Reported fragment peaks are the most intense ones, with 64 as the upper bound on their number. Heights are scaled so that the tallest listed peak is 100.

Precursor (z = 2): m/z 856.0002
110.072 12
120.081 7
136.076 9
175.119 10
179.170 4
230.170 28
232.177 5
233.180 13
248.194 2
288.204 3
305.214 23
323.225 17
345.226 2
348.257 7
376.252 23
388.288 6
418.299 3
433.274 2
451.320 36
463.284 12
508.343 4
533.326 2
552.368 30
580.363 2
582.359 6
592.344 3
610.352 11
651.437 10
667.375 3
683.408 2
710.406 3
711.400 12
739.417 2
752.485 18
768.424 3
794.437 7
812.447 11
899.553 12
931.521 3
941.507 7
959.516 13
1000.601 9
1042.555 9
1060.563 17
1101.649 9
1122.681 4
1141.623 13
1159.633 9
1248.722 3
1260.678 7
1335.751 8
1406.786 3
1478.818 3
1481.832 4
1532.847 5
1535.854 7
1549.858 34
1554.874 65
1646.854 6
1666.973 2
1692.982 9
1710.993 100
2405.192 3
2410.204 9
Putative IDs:
* [TMTpro]-ASFTTFTVTK[TMTpro]	near certain
Modifications: a TMTpro tag on the N-terminus and a TMTpro tag on K10 | Molecular formula: C67[13C]14H129N13[15N]4O22 | Theoretical neutral mass: 1709.9849 Da | Matched intensity: 60% | Source protein: Caveolin (LOC103067393, A0A9F2R0C3) | Position in protein: 56-65 | Organism: Python bivittatus | Neutral mass: 1709.986 Da | Order taken from the database: none
Peak annotations: 451.320 = y1 | 552.368 = y2 | 651.437 = y3 | 752.485 = y4 | 899.553 = y5 | 1000.601 = y6 | 1101.649 = y7 | 1248.722 = y8 | 1335.751 = y9 | 376.252 = b1 | 463.284 = b2 | 610.352 = b3 | 711.400 = b4 | 812.447 = b5 | 959.516 = b6 | 1060.563 = b7 | 1159.633 = b8 | 1260.678 = b9 | 592.344 = b3-H2O | 794.437 = b5-H2O | 941.507 = b6-H2O | 1042.555 = b7-H2O | 1141.623 = b8-H2O | 348.257 = a1 | 582.359 = a3 | 683.408 = a4 | 931.521 = a6 | 1710.993 = parent | 120.081 = imm F | 305.214 = cleaved tag

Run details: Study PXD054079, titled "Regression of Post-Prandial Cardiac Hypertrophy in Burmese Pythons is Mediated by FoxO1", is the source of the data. Origin (species): Python bivittatus. Experimental condition: material: heart ventricle tissue; mixed: pooled feeding timepoints (TMT multiplex). Peptides were produced with trypsin as the protease. The spectra were recorded on Q Exactive HF-X. Fragment m/z values are singly charged equivalents where a charge could be assigned, and as recorded otherwise.